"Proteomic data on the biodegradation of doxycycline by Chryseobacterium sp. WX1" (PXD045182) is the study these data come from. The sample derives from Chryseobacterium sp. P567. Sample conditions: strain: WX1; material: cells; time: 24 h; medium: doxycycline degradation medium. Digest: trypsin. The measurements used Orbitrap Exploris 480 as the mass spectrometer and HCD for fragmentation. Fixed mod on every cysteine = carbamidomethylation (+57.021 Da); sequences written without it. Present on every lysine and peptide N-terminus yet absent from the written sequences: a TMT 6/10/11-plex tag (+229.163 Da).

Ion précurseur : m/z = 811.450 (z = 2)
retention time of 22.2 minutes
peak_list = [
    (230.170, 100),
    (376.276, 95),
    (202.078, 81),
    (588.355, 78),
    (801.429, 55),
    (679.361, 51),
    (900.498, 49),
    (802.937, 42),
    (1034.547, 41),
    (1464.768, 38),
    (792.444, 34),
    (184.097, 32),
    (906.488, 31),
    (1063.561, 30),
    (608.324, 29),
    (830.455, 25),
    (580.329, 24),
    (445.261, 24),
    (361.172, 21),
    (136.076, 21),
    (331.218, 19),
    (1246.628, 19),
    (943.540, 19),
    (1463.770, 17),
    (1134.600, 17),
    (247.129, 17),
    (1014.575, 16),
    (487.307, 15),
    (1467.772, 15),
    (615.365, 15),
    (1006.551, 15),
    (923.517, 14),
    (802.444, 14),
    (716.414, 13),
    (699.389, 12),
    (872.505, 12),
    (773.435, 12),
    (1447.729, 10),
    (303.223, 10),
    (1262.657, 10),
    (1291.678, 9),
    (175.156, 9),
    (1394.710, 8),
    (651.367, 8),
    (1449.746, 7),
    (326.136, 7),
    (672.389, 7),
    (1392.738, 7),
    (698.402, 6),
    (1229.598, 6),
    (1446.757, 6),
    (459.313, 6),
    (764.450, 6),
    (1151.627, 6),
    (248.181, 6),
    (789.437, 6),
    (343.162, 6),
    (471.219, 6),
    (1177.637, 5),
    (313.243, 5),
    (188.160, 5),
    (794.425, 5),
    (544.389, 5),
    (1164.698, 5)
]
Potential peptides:
1. TNYALNQPDK, probability 0.99
Monoisotopic mass: 1620.8877 Da | Backbone bonds with an ion: 8 of 9 | Order taken from the database: P8-D9
Peak identities: 136.08 immonium Y, 230.17 whole tag, 303.22 a(1), 331.22 b(1), 376.28 y(1), 445.26 b(2), 580.33 a(3), 588.36 y(3), 608.32 b(3), 651.37 a(4), 679.36 b(4), 698.40 y(4)-H2O, 699.39 y(4)-NH3, 716.41 y(4), 764.45 a(5), 792.44 b(5), 802.44 p-H2O²⁺, 802.94 p-NH3²⁺, 830.46 y(5), 906.49 b(6), 943.54 y(6), 1006.55 a(7), 1014.58 y(7), 1034.55 b(7), 1177.64 y(8), 1229.60 b(9)-NH3, 1246.63 b(9), 1291.68 y(9)